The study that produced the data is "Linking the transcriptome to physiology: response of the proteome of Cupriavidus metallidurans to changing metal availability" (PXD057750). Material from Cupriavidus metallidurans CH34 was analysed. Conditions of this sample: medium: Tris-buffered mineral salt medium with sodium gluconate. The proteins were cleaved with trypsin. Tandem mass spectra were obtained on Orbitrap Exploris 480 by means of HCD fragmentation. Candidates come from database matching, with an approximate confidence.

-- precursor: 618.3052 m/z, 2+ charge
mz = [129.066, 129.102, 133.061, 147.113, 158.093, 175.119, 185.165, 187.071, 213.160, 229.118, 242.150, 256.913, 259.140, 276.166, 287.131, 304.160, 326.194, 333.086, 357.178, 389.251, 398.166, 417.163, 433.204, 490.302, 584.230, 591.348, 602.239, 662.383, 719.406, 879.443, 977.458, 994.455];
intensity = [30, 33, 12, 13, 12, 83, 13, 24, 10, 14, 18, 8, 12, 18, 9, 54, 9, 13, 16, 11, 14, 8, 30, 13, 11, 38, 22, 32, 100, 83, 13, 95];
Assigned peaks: {"b2": 129.066, "y1-NH3": 158.093, "y1": 175.119, "int(LD)": 229.118, "b3": 242.150, "y2-NH3": 259.140, "y2": 276.166, "int(DC[Carbamidomethyl]G)": 333.086, "b4": 357.178, "y3": 389.251, "y4": 490.302, "y5": 591.348, "y6": 662.383, "y7": 719.406, "y8": 879.443, "y9": 994.455}
Putative IDs:
- GALDC[Carbamidomethyl]GATTITR - very strong
Elemental formula: C49H86N16O19S; Calculated monoisotopic mass: 1234.5976 Da; Precursor mass error: -1.4 ppm; Cleavages seen: 10 of 11; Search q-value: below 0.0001; From protein: Fused malic enzyme oxidoreductase phosphotransacetylase (maeB1, Q1LIV8); Location: 432-443; Protein's organism: Cupriavidus metallidurans; Neutral mass: 1234.596 Da; Residues the ladder does not order: G1-A2